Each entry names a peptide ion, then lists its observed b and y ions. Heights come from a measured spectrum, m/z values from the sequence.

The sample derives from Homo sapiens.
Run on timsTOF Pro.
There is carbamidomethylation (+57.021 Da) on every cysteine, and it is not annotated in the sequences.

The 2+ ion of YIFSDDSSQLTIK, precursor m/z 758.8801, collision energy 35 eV
(277.155, 96) "b2"
(361.245, 83) "y3"
(424.223, 49) "b3"
(511.255, 25) "b4"
(602.387, 41) "y5"
(626.282, 53) "b5"
(689.419, 28) "y6"
(741.309, 63) "b6"
(891.478, 100) "y8"
(1006.505, 31) "y9"
(1093.537, 65) "y10"
(1240.606, 33) "y11"

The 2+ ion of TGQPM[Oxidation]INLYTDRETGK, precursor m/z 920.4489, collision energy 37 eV
(590.326, 91) "y5"
(644.307, 100) "b6"
(969.464, 82) "y8"
(1082.548, 28) "y9"
(1196.591, 77) "y10"
(1250.572, 76) "b11"

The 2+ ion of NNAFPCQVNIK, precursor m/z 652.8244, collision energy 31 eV
(229.093, 53) "b2"
(300.130, 100) "b3"
(374.240, 39) "y3"
(447.199, 40) "b4"
(473.308, 34) "y4"
(544.251, 25) "b5"
(601.367, 47) "y5"
(761.397, 30) "y6"
(858.450, 76) "y7"
(1005.519, 50) "y8"
(1076.556, 22) "y9"
(1158.536, 39) "b10"
(1190.599, 27) "y10"

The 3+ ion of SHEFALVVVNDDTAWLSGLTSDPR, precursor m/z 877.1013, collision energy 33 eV
(272.172, 81) "y2"
(387.199, 58) "y3"
(442.237, 63) "b8++"
(473.254, 88) "y9++"
(474.231, 58) "y4"
(491.771, 98) "b9++"
(501.209, 49) "b4"
(566.293, 85) "y10++"
(575.278, 87) "y5"
(652.336, 100) "y12++"
(685.330, 39) "b6"
(688.362, 54) "y6"
(714.344, 83) "b13++"
(745.384, 91) "y7"
(749.862, 32) "b14++"
(784.399, 53) "b7"
(824.384, 52) "y15++"
(832.416, 30) "y8"
(842.902, 51) "b15++"
(873.918, 74) "y16++"
(883.467, 12) "b8"
(899.444, 59) "b16++"
(942.960, 83) "b17++"
(945.500, 24) "y9"
(971.471, 72) "b18++"
(972.987, 14) "y18++"
(982.536, 28) "b9"
(1028.013, 41) "b19++"
(1029.529, 80) "y19++"
(1096.579, 34) "b10"
(1131.579, 54) "y10"
(1211.605, 36) "b11"
(1271.632, 50) "y23++"
(1303.664, 37) "y12"

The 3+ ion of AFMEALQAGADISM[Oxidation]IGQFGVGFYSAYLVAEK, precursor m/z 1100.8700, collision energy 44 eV
(347.193, 100) "y3"
(446.261, 69) "y4"
(479.196, 77) "b4"
(550.233, 16) "b5"
(559.345, 31) "y5"
(595.808, 58) "y10++"
(624.319, 38) "y11++"
(663.317, 69) "b6"
(702.364, 66) "y13++"
(775.898, 34) "y14++"
(791.376, 31) "b7"
(793.445, 20) "y7"
(862.413, 37) "b8"
(880.477, 41) "y8"
(990.471, 57) "b10"
(1043.541, 16) "y9"
(1190.609, 19) "y10"
(1191.588, 44) "y22++"
(1247.631, 22) "y11"
(1255.617, 41) "y24++"
(1403.721, 40) "y13"

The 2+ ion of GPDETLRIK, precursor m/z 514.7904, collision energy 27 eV
(270.108, 100) "b3"
(529.382, 39) "y4"
(613.283, 21) "b6"
(630.430, 41) "y5"
(759.472, 20) "y6"
(769.384, 33) "b7"
(874.499, 13) "y7"

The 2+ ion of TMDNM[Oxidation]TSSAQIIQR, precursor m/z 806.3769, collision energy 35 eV
(416.262, 100) "y3"
(529.346, 74) "y4"
(728.441, 87) "y6"
(902.505, 98) "y8"
(1003.553, 24) "y9"
(1083.408, 34) "b10"
(1150.589, 60) "y10"

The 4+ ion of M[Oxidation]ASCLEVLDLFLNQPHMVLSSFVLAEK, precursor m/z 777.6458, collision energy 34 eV
(276.155, 74) "y2"
(347.193, 59) "y3"
(466.142, 54) "b4"
(579.227, 51) "b5"
(680.868, 100) "y12++"
(708.269, 73) "b6"
(729.395, 83) "y13++"
(807.338, 89) "b7"
(850.445, 76) "y15++"
(880.477, 50) "y8"
(906.987, 13) "y16++"
(920.422, 46) "b8"
(980.522, 59) "y17++"
(993.562, 30) "y9"
(1035.448, 27) "b9"
(1037.064, 15) "y18++"
(1094.577, 31) "y19++"
(1148.533, 85) "b10"
(1151.119, 62) "y20++"
(1223.670, 48) "y11"